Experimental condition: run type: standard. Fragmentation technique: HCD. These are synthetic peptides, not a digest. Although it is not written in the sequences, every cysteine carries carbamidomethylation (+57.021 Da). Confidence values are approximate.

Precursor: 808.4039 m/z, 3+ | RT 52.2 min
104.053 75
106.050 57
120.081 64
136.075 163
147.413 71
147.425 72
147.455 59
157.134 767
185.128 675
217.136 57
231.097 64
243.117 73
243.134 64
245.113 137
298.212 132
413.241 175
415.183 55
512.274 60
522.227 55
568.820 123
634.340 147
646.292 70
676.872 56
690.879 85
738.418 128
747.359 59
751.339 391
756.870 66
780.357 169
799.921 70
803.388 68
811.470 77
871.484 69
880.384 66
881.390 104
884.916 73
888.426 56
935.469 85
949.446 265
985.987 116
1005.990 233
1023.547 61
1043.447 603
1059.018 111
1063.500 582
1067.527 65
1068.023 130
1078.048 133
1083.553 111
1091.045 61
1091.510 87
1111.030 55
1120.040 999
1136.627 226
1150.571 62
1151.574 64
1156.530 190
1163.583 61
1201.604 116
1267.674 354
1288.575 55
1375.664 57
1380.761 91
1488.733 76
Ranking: {"AILDIERPDLMIYEPHFTYS": "very strong"}
Modifications: none; Formula: C112H167N25O33S; Monoisotopic mass: 2422.1879 Da; Error: +0.8 ppm; Neutral mass: 2422.190 Da
Fragment assignments: y1 = 106.050, y6 = 751.339, y7 = 880.384, y8 = 1043.447, y8 2+ = 522.227, y9 = 1156.530, y14 2+ = 884.916, y15 2+ = 949.446, y16 2+ = 1005.990, y17 2+ = 1063.500, y18 2+ = 1120.040, b2 = 185.128, b3 = 298.212, b4 = 413.241, b7 = 811.470, b9 = 1023.547, b9 2+ = 512.274, b10 = 1136.627, b10 2+ = 568.820, b11 = 1267.674, b11 2+ = 634.340, b12 = 1380.761, b12 2+ = 690.879, b18 2+ = 1078.048, y18-H2O 2+ = 1111.030, b19-H2O 2+ = 1150.571, a2 = 157.134, int(IE) = 243.134, imm. M = 104.053, imm. F = 120.081, imm. Y = 136.075